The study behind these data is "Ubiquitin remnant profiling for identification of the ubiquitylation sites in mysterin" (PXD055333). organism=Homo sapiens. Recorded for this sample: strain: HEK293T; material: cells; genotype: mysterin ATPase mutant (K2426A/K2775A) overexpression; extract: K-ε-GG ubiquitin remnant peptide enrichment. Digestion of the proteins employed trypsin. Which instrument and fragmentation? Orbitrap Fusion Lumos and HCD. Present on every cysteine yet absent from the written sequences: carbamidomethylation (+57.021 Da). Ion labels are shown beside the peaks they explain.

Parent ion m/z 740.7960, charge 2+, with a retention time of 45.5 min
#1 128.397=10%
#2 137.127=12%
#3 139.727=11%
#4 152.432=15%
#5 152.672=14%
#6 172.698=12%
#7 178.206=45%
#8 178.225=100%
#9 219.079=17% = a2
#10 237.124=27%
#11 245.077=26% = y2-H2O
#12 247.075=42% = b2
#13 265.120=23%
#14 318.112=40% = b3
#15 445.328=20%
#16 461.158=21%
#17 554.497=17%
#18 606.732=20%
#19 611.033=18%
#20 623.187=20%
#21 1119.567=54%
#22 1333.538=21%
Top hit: MDAFMHEK(gg)NED 60% / something unlisted 40%